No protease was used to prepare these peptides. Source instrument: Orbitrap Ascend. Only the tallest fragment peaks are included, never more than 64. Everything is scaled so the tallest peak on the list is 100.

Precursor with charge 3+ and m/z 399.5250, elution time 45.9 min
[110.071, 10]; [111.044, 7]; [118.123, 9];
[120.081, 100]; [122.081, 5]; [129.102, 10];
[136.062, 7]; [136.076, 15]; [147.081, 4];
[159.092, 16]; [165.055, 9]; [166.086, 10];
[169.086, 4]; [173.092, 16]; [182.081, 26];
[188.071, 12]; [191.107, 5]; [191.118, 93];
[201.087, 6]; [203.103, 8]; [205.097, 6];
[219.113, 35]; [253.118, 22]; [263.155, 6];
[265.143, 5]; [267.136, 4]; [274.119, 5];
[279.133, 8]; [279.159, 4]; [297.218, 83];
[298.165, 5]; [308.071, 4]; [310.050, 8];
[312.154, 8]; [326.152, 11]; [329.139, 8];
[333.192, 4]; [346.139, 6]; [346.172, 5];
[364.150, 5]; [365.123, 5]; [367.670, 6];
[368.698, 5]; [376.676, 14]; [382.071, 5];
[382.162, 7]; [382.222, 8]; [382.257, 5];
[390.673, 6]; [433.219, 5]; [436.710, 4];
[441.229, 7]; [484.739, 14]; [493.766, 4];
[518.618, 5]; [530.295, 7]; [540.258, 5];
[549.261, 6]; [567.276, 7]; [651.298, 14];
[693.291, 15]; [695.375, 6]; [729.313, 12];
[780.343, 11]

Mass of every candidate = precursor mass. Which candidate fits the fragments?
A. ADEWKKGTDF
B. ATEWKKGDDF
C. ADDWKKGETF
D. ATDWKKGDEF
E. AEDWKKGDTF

E - AEDWKKGDTF. Match counts for b and y ions: 5 for A, 2 for B, 2 for C, 2 for D and 7 for E.

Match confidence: 99%
Peak labels:
120.081	Imm-F
159.092	Imm-W
166.086	y1
173.092	a2
201.087	b2
267.136	y2
364.150	y3-18
382.162	y3
441.229	y7^2+
567.276	y5
695.375	y6